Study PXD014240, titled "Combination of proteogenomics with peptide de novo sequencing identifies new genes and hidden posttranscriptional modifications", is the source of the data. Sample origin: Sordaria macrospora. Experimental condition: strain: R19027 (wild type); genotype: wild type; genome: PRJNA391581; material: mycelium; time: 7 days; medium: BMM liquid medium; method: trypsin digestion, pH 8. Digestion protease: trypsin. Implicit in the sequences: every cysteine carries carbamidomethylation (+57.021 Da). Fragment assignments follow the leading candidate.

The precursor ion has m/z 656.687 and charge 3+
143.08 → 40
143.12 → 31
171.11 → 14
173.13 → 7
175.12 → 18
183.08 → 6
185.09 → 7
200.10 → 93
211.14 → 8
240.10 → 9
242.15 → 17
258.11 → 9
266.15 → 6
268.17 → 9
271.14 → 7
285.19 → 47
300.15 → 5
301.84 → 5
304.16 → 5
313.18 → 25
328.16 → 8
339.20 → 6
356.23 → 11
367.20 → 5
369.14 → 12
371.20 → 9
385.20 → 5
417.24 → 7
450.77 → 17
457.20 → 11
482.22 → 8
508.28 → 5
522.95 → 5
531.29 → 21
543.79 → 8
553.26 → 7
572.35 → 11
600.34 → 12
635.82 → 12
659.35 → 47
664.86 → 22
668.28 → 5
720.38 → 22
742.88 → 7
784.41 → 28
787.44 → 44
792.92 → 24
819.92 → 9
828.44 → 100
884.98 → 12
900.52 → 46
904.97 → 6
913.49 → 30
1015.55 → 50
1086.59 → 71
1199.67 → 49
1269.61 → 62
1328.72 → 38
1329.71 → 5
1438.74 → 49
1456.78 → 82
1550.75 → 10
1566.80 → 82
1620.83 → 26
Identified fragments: 143.08 -> b2; 143.12 -> int. GL-CO; 171.11 -> int. GL; 175.12 -> y1; 200.10 -> b3; 240.10 -> int. QE-H2O; 242.15 -> int. AGL; 258.11 -> int. QE; 266.15 -> y4²⁺; 285.19 -> a4; 300.15 -> int. LAD; 304.16 -> y2; 313.18 -> b4; 328.16 -> int. AQQ; 417.24 -> y3; 450.77 -> y7²⁺; 457.20 -> int. AQQE; 508.28 -> y8²⁺; 531.29 -> y4; 543.79 -> y9²⁺; 600.34 -> y10²⁺; 659.35 -> y5; 664.86 -> y11²⁺; 720.38 -> y12-NH3²⁺; 784.41 -> y13-NH3²⁺; 787.44 -> y6; 792.92 -> y13²⁺; 819.92 -> y14-NH3²⁺; 828.44 -> y14²⁺; 884.98 -> y15²⁺; 900.52 -> y7; 904.97 -> y16-NH3²⁺; 913.49 -> y16²⁺; 1015.55 -> y8; 1086.59 -> y9; 1199.67 -> y10; 1328.72 -> y11; 1456.78 -> y12; 1566.80 -> y13-H2O
Putative peptide: AAGLAQQELADLKQNLER
Est. probability: 99%
Modifications: none | Calculated mass: 1967.0436 Da | Share of listed intensity explained: 79% | Bonds covered: 16 of 17 | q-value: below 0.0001 | Organism: Sordaria macrospora | Precursor neutral mass: 1967.039 Da | Order taken from the database: none